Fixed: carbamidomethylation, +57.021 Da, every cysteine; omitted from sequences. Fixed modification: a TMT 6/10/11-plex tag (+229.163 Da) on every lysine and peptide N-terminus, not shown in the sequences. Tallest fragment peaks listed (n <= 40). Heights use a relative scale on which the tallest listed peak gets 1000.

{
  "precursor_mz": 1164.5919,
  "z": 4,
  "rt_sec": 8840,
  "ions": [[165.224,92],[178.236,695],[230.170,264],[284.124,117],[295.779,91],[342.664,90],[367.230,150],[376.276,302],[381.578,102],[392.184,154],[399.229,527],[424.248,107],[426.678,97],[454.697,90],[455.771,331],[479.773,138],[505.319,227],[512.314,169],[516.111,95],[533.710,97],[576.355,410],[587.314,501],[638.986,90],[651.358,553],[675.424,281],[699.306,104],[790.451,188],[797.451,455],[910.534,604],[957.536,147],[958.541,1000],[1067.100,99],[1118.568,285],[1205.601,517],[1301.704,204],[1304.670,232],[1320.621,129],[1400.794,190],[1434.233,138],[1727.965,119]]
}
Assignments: 376.276: y1 +K; 505.319: y2 +E; 576.355: y3 +A; 675.424: y4 +V; 790.451: y5 +D; 958.541: y7 +PA; 479.773: y7++; 1118.568: y8 +C; 1205.601: y9 +S; 1304.670: y10 +V; 367.230: b1 +H; 424.248: b2 +G; 587.314: b3 +Y; 797.451: b5 +PL; 399.229: b5++; 910.534: b6 +I; 455.771: b6++; 512.314: b7++ +I; 1301.704: b9 +YD; 651.358: b9++; 1434.233: b20++; 284.124: int(PDA); 392.184: int(IYD); 230.170: cleaved tag
Suggested sequence: HGYPLIIYDVFPDACKEFQDAGEQVVSCPADVAEK [0.99]
Modifications: only the fixed ones
Molecular formula: C201[13C]12H323N46[15N]3O63S2
Matched intensity: 77%
Cleavages seen: 17 of 34
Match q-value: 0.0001
Protein match: 3-hydroxyisobutyrate dehydrogenase (HIBADH, A0ABI7XB76)
Position in protein: 61-95
Residues the ladder does not order: P4-L5, Y8-D9, V10-D20, A21-V25, P29-A30

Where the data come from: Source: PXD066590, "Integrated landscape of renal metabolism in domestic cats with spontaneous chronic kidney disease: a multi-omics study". The sample is from Felis catus. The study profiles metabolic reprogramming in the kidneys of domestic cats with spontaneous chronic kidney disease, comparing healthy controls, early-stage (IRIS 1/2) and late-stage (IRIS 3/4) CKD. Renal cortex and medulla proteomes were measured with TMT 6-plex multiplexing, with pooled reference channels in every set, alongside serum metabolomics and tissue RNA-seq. Conditions of this sample: material: kidney medulla. Digest: trypsin. The spectra were recorded on Orbitrap Fusion Lumos.